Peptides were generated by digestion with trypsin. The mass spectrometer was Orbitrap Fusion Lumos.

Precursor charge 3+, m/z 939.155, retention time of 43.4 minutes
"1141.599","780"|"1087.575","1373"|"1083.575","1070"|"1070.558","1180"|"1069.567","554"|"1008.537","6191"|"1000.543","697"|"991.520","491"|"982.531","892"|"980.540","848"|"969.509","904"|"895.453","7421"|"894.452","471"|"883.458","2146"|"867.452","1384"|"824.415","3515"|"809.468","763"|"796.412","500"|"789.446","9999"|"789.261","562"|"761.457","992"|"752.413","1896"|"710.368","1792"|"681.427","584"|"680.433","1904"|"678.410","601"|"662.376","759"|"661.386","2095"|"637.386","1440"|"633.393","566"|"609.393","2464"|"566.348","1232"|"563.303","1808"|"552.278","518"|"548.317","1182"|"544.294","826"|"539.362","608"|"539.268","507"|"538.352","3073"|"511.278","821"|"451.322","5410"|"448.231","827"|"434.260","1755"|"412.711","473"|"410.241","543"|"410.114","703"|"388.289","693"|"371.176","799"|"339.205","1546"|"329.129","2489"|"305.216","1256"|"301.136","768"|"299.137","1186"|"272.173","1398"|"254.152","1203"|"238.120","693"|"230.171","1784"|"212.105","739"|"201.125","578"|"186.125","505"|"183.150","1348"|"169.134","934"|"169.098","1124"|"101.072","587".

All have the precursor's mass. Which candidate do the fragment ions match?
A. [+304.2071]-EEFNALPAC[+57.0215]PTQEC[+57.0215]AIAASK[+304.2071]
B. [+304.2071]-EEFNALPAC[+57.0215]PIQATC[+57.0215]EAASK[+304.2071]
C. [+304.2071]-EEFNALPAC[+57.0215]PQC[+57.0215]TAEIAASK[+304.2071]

[+304.2071]-EEFNALPAC[+57.0215]PIQATC[+57.0215]EAASK[+304.2071] (B).

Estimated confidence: 99%
Ions assigned: 101.072 Q immonium; 169.098 PA internal; 305.216 tag ion; 329.129 PAC[+57.0215] internal; 339.205 PIQ internal; 371.176 C[+57.0215]PI internal; 410.241 PIQA internal; 434.260 b1; 451.322 y1; 538.352 y2; 539.268 PAC[+57.0215]PI internal; 563.303 b2; 609.393 y3; 680.433 y4; 710.368 b3; 809.468 y5; 824.415 b4; 867.452 a5; 895.453 b5; 969.509 y6; 980.540 a6; 991.520 b6-NH3; 1008.537 b6; 1070.558 y7; 1087.575 b7-H2O; 1141.599 y8